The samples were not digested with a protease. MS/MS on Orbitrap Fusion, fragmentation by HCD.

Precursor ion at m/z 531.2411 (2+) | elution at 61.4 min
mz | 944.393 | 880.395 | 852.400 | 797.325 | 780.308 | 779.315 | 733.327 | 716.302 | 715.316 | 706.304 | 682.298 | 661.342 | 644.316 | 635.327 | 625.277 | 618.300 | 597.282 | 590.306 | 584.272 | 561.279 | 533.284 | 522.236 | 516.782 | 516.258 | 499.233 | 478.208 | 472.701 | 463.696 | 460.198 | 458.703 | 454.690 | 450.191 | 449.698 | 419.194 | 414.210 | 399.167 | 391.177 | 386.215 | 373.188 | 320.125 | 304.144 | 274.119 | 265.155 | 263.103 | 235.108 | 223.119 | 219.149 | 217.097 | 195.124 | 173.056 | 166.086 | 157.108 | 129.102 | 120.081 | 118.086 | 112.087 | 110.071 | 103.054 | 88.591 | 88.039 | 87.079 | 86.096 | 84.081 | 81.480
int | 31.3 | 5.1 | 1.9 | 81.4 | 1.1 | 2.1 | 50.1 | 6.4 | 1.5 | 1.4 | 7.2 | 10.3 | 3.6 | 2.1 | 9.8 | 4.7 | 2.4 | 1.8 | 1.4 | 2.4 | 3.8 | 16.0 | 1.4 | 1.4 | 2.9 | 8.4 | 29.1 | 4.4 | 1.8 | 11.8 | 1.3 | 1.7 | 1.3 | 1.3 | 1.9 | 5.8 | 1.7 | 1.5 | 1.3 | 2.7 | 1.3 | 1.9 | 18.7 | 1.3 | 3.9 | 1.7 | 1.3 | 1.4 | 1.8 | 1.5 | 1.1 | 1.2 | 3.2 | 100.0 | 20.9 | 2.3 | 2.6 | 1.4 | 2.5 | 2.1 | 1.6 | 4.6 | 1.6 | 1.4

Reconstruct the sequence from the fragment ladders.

The precursor at m/z 531.2411 with charge 2+ has a neutral mass of 1060.468 Da.

From the C-terminus, the y series, with water plus one proton (19.018) as its origin:
y1 118.086: +99.068 = V
y2 265.155: +147.069 = F
y 584.272: +319.117 = unidentified residues
From the last y ion up to MH+: 477.20 = unidentified residues

b ions, from the N-terminus, starting at a proton (1.007):
b2 304.144: +303.137 = a gap, perhaps M(+15.99) + R
b3 391.177: +87.033 = S
b4 478.208: +87.031 = S
b5 625.277: +147.069 = F
b6 682.298: +57.021 = G
b7 797.325: +115.027 = D
b8 944.393: +147.068 = F
Gap between the last b ion and the whole peptide (MH+, less water): 99.07 = V

Together the steps give [303.137 Da]SSFGDFV, with each open stretch written as its mass.

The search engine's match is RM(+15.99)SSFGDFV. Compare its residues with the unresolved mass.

303.137 = RM(+15.99) (calculated 303.137)
Peptide mass: 1060.465 Da (calculated).

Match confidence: 0.99
Labelled peaks:
m/z 88.04: Imm-D
m/z 112.09: Imm-R-NH3
m/z 118.09: y1
m/z 120.08: Imm-F
m/z 173.06: GD internal
m/z 217.10: SF-H2O internal
m/z 235.11: SF internal
m/z 263.10: DF internal
m/z 265.16: y2
m/z 304.14: b2
m/z 320.13: FGD internal
m/z 391.18: b3
m/z 399.17: b7++
m/z 414.21: b4-CH4SO
m/z 419.19: y4-H2O
m/z 460.20: b4-H2O
m/z 463.70: b8-H2O++
m/z 472.70: b8++
m/z 478.21: b4
m/z 522.24: parent-H2O++
m/z 561.28: b5-CH4SO
m/z 584.27: y5
m/z 597.28: a5
m/z 618.30: b6-CH4SO
m/z 625.28: b5
m/z 682.30: b6
m/z 733.33: b7-CH4SO
m/z 779.32: b7-H2O
m/z 797.33: b7
m/z 880.40: b8-CH4SO
m/z 944.39: b8